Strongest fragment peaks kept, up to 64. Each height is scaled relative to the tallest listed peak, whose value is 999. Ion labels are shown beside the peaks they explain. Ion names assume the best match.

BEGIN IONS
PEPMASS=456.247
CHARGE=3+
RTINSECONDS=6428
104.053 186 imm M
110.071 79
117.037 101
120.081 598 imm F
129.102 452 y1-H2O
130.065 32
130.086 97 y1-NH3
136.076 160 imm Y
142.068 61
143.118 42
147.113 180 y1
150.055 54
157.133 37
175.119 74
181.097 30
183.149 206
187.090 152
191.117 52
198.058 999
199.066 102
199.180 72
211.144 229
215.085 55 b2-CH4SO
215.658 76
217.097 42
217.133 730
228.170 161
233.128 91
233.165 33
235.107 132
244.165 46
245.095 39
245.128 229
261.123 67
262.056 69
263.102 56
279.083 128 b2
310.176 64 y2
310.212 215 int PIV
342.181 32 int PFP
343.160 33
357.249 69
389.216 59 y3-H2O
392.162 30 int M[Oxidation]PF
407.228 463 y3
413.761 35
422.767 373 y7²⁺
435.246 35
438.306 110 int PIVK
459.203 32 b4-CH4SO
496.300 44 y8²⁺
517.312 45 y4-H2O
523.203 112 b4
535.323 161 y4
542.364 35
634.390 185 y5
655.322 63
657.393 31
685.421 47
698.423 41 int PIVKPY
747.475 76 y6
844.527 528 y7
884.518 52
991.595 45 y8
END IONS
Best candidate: MM[Oxidation]PFPIVKPYK (likely); else M[Oxidation]MPFPIVKPYK (unlikely)

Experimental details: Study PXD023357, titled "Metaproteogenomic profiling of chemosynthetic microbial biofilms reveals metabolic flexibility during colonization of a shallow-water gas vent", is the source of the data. Experimental condition: organism: microbial mat metagenome (Epsilon- and Gammaproteobacteria); material: filamentous microbial biofilm; setting: shallow-water marine gas vent, about 3 m depth; extract: total protein, Laemmli buffer and urea, in-gel trypsin digest; method: label-free nanoLC-MS/MS, C18, Q Exactive HF, data-dependent acquisition. The digestion used trypsin.